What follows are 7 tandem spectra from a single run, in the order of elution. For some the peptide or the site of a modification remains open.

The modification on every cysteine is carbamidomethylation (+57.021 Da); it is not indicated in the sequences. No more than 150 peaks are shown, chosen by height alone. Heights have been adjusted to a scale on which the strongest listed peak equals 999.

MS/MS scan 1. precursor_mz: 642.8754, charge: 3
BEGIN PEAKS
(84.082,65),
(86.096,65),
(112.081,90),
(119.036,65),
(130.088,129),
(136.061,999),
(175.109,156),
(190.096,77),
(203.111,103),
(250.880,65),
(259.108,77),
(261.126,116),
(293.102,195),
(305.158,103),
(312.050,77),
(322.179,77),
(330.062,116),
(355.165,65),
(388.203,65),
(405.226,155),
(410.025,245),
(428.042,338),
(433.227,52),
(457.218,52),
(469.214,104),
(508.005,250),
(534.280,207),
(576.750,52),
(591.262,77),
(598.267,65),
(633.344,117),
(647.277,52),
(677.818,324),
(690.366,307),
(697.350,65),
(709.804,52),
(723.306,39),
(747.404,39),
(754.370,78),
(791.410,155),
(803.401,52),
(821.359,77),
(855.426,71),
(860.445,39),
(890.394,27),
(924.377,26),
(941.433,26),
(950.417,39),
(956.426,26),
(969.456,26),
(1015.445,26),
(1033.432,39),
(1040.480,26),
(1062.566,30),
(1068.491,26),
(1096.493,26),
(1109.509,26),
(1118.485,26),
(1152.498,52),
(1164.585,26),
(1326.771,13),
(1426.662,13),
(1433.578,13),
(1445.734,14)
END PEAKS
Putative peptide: unassigned

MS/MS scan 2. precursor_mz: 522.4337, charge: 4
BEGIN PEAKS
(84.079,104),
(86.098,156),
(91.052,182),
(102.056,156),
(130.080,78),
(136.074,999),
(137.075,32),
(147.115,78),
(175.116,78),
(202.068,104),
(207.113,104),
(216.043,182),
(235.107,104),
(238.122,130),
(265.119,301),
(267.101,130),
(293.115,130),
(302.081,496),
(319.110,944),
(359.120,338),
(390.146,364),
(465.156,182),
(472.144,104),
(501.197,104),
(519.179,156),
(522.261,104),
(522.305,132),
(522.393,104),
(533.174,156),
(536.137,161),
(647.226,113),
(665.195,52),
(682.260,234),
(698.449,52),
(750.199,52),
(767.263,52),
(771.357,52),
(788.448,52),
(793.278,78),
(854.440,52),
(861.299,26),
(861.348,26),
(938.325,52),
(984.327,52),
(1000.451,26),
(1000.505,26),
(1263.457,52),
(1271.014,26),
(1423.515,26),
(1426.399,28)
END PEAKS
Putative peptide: unknown

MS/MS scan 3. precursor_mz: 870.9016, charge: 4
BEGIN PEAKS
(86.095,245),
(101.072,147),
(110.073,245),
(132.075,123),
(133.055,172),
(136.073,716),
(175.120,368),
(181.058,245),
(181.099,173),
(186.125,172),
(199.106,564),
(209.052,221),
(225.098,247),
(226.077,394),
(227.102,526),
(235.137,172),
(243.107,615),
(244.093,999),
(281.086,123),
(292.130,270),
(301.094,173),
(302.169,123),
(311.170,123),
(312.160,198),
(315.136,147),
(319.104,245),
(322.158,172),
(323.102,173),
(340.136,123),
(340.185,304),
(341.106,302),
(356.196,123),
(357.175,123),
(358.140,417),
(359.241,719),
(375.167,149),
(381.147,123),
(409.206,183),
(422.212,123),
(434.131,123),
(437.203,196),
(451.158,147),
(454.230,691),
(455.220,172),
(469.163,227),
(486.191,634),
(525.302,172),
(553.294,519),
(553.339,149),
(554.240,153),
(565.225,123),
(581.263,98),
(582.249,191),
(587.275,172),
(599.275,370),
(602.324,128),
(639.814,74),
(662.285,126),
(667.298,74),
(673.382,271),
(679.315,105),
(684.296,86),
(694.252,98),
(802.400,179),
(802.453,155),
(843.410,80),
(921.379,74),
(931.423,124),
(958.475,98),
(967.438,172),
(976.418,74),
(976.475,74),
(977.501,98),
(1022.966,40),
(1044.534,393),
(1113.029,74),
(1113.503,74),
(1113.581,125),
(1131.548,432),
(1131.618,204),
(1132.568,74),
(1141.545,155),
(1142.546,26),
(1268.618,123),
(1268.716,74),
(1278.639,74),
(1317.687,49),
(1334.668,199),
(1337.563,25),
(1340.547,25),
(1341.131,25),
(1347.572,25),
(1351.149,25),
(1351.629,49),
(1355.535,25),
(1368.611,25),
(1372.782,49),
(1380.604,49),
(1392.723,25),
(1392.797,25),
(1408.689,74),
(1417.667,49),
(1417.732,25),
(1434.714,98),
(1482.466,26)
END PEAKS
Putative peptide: unidentified

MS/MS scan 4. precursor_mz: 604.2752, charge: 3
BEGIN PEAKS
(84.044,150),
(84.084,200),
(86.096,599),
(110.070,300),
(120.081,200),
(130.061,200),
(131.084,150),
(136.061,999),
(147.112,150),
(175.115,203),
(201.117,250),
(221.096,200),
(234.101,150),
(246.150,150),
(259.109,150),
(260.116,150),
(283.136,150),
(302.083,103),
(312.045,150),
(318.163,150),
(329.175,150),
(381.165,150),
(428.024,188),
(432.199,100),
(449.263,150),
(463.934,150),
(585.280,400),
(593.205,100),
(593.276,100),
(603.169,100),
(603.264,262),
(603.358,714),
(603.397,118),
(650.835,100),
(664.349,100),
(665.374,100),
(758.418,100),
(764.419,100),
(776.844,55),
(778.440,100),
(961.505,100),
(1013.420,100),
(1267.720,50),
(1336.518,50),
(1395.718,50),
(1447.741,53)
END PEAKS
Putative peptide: no peptide assigned

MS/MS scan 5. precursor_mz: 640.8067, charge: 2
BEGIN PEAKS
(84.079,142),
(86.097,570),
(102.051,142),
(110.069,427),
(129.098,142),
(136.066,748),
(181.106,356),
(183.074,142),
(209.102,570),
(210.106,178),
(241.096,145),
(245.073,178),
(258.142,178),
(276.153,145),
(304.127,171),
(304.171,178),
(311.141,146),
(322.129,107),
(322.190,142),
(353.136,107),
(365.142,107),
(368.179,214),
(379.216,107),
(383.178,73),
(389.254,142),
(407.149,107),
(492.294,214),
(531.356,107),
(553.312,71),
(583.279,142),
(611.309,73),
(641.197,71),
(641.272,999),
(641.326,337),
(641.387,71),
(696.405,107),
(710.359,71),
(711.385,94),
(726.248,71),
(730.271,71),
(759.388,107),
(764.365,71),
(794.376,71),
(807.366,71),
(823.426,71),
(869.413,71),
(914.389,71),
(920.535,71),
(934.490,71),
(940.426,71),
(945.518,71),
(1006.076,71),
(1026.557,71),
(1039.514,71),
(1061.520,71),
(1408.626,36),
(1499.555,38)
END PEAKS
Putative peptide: unknown

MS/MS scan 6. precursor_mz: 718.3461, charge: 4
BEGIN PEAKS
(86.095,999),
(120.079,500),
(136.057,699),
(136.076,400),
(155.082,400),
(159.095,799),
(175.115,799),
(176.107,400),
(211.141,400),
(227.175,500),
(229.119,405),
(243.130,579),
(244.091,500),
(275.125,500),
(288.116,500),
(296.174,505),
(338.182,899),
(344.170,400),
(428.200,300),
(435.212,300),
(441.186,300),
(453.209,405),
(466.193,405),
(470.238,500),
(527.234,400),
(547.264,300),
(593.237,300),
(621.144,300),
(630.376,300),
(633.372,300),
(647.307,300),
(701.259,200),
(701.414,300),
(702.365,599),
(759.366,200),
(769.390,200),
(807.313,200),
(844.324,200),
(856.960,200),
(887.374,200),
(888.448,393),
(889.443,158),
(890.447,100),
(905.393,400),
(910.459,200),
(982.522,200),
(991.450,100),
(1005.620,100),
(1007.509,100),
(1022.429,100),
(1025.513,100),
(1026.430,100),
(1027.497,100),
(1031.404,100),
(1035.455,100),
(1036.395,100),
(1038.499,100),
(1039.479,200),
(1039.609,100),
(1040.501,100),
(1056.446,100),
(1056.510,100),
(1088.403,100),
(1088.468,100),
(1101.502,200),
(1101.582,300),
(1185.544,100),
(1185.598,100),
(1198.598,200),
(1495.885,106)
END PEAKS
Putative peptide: no peptide assigned

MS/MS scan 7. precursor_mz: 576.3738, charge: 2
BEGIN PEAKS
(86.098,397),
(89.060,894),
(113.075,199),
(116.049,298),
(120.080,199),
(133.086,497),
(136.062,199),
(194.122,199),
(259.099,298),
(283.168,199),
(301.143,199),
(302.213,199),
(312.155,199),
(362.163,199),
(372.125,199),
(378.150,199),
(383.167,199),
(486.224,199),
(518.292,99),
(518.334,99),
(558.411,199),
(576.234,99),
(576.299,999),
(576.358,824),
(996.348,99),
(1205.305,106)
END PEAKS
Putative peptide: no peptide assigned

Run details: Phosphopeptide enrichment by HAMMOC (hydroxy acid-modified metal oxide chromatography) followed by LC-MS/MS; some runs analyse a precipitate fraction. The proteins had been digested by trypsin.